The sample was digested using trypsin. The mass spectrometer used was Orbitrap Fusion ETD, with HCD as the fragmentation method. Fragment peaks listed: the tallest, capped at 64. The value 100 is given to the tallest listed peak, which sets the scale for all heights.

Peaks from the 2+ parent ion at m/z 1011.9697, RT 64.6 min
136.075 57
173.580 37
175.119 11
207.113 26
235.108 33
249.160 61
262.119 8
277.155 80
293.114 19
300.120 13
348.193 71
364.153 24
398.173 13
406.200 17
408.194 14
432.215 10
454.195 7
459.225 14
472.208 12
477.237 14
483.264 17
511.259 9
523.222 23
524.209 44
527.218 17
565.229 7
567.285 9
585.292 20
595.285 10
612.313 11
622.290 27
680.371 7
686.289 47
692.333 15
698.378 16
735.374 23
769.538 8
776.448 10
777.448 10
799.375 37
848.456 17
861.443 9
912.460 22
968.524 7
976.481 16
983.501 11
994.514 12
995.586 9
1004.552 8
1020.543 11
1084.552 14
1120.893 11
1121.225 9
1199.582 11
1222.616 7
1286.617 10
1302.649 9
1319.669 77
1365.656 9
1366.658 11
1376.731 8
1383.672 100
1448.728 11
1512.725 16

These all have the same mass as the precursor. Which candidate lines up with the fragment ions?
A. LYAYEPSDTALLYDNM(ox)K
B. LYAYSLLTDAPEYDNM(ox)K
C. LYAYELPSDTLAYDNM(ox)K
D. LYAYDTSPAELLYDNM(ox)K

Result: A, LYAYEPSDTALLYDNM(ox)K.

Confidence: 99%
Fragment assignments: 1383.672: y12+ | 277.155: b2+ | 1319.669: b12-H2O+ | 348.193: b3+ | 249.160: a2+ | 136.075: imm(Y) | 686.289: y5+ | 799.375: y6+ | 622.290: b5-H2O+ | 364.153: internal AYE | 523.222: y4+ | 735.374: y6-CH4SO+ | 912.460: y7+ | 585.292: internal PSDTAL | 483.264: a4+ | 527.218: internal YAYE | 848.456: y7-CH4SO+ | 1512.725: y13+ | 692.333: y12++ | 459.225: y4-CH4SO+ | 408.194: y3+ | 1084.552: y9+ | 300.120: internal PSD | 398.173: internal YAY | 472.208: internal PSDTA | 1366.658: y12-NH3+ | 1020.543: y9-CH4SO+ | 983.501: y8+ | 1199.582: y10+ | 1286.617: y11+ | 1365.656: y12-H2O+ | 511.259: b4+ | 1222.616: y11-CH4SO+